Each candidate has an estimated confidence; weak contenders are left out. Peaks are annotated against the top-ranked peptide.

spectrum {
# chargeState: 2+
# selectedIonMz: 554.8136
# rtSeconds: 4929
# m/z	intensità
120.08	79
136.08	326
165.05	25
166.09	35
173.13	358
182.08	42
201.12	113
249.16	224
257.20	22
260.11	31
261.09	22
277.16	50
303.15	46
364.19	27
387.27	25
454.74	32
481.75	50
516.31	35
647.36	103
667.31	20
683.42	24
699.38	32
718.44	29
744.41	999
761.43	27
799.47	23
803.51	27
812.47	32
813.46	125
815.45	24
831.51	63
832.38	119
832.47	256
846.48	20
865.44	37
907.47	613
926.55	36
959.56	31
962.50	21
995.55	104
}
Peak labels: y6 = 761.43, y7 +A = 832.47, y8 +Y = 995.55, b2 +IY = 277.16, b6 = 718.44, b7 +I = 831.51, b8 +Q = 959.56, y2-H2O = 260.11, y2-NH3 = 261.09, y6-NH3 = 744.41, y7-NH3 = 815.45, a2 = 249.16, a7 = 803.51, immonium Y = 136.08
Proposed sequence: IYATRLIQM
Estimated probability: 99%
PTMs: none | Formula: C50H85N13O13S | Error: +1.4 ppm | Matched intensity: 51% | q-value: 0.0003 | Protein match: DNA polymerase delta subunit 2 (POLD2, P49005) | Protein's organism: Homo sapiens | Neutral mass: 1107.613 Da | Order taken from the database: T4-L6

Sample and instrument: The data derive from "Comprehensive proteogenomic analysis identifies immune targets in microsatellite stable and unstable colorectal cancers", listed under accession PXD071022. organism=Homo sapiens. Recorded for this sample: material: primary tumor tissue (large intestine); clinical group: colorectal adenocarcinoma; extract: HLA class I peptides (W6/32 immunoprecipitation). The peptides were analyzed without enzymatic digestion. Measured on Orbitrap Ascend.